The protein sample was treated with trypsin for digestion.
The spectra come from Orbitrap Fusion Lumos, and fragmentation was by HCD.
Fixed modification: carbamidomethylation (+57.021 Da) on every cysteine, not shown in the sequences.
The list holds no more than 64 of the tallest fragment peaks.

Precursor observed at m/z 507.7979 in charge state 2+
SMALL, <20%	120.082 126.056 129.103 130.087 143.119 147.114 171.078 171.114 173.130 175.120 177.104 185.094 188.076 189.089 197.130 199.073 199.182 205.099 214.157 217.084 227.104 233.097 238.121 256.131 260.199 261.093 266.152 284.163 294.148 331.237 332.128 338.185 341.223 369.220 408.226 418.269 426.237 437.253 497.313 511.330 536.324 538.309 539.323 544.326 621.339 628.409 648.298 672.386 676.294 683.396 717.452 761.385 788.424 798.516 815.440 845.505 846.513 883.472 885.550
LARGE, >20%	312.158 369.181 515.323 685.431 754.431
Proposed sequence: ESLGLPSAIK
Conf.: high
Modified residues: none; Formula: C45H79N11O15; Theoretical neutral mass: 1013.5757 Da; Matched intensity: 53%; Precursor neutral mass: 1013.581 Da; Order not shown by the fragments: none
Peaks accounted for: 129.103 -> y1-H2O, 130.087 -> y1-NH3, 143.119 -> internal LG-CO, 147.114 -> y1, 171.114 -> internal LG, 185.094 -> internal PS, 189.089 -> a2, 199.073 -> b2-H2O, 217.084 -> b2, 238.121 -> internal PSA-H2O, 256.131 -> internal PSA, 260.199 -> y2, 312.158 -> b3-H2O, 331.237 -> y3, 369.181 -> b4-H2O, 418.269 -> y4, 497.313 -> y5-H2O, 515.323 -> y5, 628.409 -> y6, 685.431 -> y7, 798.516 -> y8, 885.550 -> y9
Likely interfering peptide: MEAFVVYR (2+, m/z 507.76): 175.120 -> y1, 261.093 -> b2, 332.128 -> b3, 338.185 -> y2, 437.253 -> y3, 536.324 -> y4, 683.396 -> y5, 754.431 -> y6, 883.472 -> y7